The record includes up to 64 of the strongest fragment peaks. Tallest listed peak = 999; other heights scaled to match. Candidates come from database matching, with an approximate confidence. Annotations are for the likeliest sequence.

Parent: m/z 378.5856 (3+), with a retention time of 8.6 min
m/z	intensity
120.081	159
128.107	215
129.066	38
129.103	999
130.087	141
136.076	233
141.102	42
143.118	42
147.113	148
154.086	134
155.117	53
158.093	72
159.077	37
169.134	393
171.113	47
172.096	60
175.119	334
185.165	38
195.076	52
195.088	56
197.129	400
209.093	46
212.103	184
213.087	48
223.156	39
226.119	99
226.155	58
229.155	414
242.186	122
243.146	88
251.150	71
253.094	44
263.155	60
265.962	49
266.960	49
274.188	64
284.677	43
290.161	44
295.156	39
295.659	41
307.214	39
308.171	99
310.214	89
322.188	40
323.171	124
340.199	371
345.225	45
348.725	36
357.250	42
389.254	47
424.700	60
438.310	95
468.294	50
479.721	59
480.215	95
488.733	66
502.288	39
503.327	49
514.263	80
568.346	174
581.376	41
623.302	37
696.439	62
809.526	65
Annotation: [(229.155, "y2 +PL"), (357.250, "y3 +K"), (568.346, "y5 +PN"), (284.677, "y5^2"), (696.439, "y6 +K"), (348.725, "y6^2"), (809.526, "y7 +L"), (503.327, "y9^2 +PV"), (226.155, "b2 +KP"), (438.310, "b4 +VL"), (389.254, "b7^2 +KPN"), (307.214, "b3-H2O")]
Candidate: KPVLKPNKPL
Certainty: near certain, 99%
Chemical formula: C54H96N14O12; Mass error: +1.5 ppm; Bond coverage: 7 of 9; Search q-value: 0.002; Source protein: Small ribosomal subunit protein mS37 (CHCHD1, Q96BP2); Residues: 18-27; Species: Homo sapiens; Neutral mass: 1132.735 Da; Order taken from the database: P6-N7, P9-L10

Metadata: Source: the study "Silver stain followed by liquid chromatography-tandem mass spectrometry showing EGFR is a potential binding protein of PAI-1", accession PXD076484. The origin of the sample is Homo sapiens. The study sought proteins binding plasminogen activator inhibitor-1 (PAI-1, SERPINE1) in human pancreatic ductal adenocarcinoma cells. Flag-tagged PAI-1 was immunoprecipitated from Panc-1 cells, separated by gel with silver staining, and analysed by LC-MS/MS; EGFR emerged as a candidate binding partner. The digesting enzyme was trypsin. Instrument = Q Exactive Plus; fragmentation = HCD.